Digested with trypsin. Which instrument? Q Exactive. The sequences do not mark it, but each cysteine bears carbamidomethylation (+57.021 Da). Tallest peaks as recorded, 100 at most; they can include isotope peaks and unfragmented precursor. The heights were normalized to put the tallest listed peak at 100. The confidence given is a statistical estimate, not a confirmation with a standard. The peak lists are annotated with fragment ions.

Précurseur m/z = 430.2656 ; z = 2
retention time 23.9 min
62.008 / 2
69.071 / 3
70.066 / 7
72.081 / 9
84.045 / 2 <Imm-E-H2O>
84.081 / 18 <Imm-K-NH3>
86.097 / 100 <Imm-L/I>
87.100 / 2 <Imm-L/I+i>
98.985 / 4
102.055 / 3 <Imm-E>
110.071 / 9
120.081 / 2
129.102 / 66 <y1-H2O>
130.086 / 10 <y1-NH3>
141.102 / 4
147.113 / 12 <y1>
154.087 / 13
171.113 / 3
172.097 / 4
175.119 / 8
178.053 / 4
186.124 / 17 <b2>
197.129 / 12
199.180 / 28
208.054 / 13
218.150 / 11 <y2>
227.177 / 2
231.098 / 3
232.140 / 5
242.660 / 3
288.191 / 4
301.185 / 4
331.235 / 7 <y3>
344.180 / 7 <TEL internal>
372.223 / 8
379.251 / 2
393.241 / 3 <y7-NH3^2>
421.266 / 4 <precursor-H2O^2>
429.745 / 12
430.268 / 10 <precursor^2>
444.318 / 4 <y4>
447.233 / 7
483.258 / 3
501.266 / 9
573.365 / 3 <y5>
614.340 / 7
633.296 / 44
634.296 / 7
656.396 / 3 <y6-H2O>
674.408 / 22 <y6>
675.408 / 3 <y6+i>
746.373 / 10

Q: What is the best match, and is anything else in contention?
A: GKTELLAK
Estimated probability: 0.99

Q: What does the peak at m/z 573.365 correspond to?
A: Ion y5 is the peak at m/z 573.365: the last 5 residues (ELLAK), charge 1+.

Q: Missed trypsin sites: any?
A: 1 missed: after K2.